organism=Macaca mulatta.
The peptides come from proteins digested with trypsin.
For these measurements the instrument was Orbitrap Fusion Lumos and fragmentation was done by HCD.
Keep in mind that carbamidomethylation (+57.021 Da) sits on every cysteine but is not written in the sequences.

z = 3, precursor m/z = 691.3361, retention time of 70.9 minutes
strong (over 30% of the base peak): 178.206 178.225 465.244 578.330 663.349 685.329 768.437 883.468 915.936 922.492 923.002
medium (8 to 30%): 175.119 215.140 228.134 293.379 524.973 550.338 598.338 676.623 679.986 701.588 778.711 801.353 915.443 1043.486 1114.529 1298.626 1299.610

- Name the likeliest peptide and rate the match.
  - EIKDKCPSACDGLYFLR 0.99

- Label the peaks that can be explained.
  y1 +R = 175.119, y4 +YFL = 598.338, y6 +GL = 768.437, y7 +D = 883.468, y8 +C = 1043.486, y9 +A = 1114.529, y11 +PS = 1298.626, y15++ = 915.443, a2 = 215.140, precursor-H2O+++ = 685.329

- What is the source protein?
  Fibrinogen C-terminal domain-containing protein (EGK_01516, G7ME81), residues 43 to 59 (other genes whose proteins hold it: 1).

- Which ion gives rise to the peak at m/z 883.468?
  Peak at m/z 883.468, assigned y7: the last 7 residues (DGLYFLR), charge 1+.

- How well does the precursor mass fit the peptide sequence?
  Calculated m/z: 691.3362; error: -0.1 ppm.

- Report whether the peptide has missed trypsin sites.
  Yes, 2; the enzyme did not cut after K3 and K5.